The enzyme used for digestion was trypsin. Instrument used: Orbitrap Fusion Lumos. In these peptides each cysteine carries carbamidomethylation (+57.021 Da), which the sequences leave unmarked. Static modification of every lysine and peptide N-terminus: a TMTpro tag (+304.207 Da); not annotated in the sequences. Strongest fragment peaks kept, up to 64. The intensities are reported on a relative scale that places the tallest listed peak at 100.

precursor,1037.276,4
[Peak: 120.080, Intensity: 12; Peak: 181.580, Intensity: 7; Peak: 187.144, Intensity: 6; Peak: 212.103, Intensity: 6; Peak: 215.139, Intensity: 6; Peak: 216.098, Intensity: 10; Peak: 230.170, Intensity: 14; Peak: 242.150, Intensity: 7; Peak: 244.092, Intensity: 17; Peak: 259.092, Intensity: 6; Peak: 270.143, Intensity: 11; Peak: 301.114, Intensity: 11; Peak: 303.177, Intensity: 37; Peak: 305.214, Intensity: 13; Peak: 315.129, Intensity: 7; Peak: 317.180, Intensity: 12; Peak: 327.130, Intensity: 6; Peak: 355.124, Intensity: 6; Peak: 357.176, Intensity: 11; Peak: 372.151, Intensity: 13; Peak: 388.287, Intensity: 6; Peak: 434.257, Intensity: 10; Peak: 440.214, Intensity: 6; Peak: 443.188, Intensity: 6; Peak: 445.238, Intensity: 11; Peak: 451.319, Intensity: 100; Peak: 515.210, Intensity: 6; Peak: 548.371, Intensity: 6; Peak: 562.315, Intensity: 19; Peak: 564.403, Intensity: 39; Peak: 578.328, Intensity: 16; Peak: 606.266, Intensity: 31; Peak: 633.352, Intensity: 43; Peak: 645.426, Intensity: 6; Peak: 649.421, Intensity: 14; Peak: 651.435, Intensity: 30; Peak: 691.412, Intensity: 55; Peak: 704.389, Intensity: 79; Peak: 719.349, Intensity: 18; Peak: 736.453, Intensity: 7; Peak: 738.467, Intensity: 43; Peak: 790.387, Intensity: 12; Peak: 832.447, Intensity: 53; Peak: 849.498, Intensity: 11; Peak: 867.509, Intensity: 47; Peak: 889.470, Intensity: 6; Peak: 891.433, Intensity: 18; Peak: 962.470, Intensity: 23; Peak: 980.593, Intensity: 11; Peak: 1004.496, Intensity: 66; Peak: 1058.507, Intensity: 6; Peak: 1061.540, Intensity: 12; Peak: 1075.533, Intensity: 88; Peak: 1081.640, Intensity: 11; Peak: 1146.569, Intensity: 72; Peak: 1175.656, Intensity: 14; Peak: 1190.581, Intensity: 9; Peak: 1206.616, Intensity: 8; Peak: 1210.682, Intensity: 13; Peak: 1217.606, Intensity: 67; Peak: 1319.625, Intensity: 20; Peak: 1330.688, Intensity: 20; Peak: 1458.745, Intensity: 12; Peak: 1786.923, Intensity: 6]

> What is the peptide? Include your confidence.
EQAAQGDAAALQSQLDQCATFANEIETIESSLK, almost certain

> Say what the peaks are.
451.32	y1+
564.40	y2+
651.44	y3+
738.47	y4+
867.51	y5+
980.59	y6+
1081.64	y7+
1210.68	y8+
434.26	b1+
562.32	b2+
633.35	b3+
704.39	b4+
832.45	b5+
889.47	b6+
1004.50	b7+
1075.53	b8+
1146.57	b9+
1217.61	b10+
1330.69	b11+
1458.75	b12+
1786.92	b15+
849.50	y5-H2O+
1058.51	b8-NH3+
187.14	int. TI-CO
215.14	int. TI
216.10	int. QS
242.15	int. LQ
244.09	int. DQ
301.11	int. QGD
315.13	int. ANE
357.18	int. QLD
372.15	int. AQGD
120.08	immonium F
305.21	tag ion
Another precursor seems to contribute: AMALPSSGEGLAFFTFPNIDSPTK/3 at m/z 1036.22, with b3+ 578.33, y3+ 649.42, b4+ 691.41, y4+ 736.45, y8+ 1175.66